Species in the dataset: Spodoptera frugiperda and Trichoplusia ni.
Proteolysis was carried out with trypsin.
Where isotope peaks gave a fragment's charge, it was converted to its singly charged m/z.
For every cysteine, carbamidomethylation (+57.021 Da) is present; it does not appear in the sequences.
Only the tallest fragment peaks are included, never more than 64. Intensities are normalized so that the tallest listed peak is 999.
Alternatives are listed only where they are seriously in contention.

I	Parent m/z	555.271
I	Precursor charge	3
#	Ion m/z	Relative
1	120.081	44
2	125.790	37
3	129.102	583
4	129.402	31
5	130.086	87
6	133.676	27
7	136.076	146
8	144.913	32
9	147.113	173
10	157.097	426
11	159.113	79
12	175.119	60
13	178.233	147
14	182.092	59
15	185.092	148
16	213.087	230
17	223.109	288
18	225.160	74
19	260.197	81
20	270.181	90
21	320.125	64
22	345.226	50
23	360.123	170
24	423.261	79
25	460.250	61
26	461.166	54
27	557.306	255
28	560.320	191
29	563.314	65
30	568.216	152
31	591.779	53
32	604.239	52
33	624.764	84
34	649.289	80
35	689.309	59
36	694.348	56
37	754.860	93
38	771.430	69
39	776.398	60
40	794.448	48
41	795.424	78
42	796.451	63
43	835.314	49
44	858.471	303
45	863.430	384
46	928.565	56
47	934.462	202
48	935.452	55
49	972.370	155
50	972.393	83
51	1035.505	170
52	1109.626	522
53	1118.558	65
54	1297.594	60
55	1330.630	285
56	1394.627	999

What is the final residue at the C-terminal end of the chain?
The residue is lysine (K).

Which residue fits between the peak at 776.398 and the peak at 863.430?
A residue mass of 87.032, that of serine (S), matches the observed gap of 87.032.

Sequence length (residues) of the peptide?
Residues: 15.

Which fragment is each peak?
{"y12": 1394.627, "a2": 129.102, "b2": 157.097, "y7": 863.430, "y12-CH4SO": 1330.630, "int. PD": 213.087, "y8": 934.462, "y4": 560.320, "y1": 147.113, "y9": 1035.505, "int. PDM[Oxidation]": 360.123, "int. PD-CO": 185.092, "imm. Y": 136.076, "b3": 270.181, "y1-NH3": 130.086, "y2": 260.197, "y11(2+)": 649.289, "y3": 423.261, "int. M[Oxidation]TA": 320.125, "y6": 776.398, "y12-NH3(2+)": 689.309, "y10(2+)": 591.779}

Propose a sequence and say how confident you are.
GVLPDM[Oxidation]TASTDHYIK
Match confidence: near certain
Alternative assignments: none close

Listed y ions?
y1, y2, y3, y4, y6, y7, y8, y9, y10, y11 and y12.

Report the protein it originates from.
NEDD8-activating enzyme E1 regulatory subunit (LOC118281876, A0A2H1WS32, Spodoptera frugiperda), residues 332 to 346 (other genes whose proteins hold it: 1).

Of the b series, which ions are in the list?
b2 and b3.